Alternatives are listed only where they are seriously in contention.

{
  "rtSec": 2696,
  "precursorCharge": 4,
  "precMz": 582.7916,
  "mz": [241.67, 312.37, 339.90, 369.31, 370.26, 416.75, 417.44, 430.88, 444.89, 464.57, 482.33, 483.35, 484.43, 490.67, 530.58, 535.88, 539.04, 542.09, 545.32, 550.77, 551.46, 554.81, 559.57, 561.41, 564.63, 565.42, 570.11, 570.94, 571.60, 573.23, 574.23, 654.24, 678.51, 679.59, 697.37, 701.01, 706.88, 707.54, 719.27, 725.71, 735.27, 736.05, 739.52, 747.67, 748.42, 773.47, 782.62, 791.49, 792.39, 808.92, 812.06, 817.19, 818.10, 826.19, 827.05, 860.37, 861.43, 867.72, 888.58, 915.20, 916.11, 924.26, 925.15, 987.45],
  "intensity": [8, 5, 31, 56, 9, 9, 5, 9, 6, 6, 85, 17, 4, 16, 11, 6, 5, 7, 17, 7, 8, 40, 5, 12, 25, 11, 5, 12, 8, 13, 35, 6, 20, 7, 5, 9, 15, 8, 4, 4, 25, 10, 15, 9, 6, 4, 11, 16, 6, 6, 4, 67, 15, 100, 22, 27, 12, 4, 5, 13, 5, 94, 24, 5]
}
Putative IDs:
* LPGHEYYPGKEEYSPVIGHR [almost certain, 99%]
Mods: none
Chemical formula: C107H154N28O31
Calculated mass: 2327.1335 Da
Order taken from the database: L1-P2, G3-Y6, P8-E12, P15-V16, H19-R20
Peak identities:
241.67	y4(2+)
312.37	y2
339.90	y6(2+)
369.31	y3
370.26	y3 M+1
430.88	b7(2+)
482.33	y4
483.35	y4 M+1
490.67	y13(3+)
678.51	y6
679.59	y6 M+1
697.37	b6
701.01	b12(2+)
706.88	y18(3+)
735.27	y13(2+)
782.62	b13(2+)
826.19	b14(2+)
860.37	b7
861.43	b7 M+1
915.20	b16-18(2+)
924.26	b16(2+)

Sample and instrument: The sample was taken from Magallana gigas. The digesting enzyme was trypsin. Fragmentation | CID. MS2 resolution: low (0.5 m/z tolerance).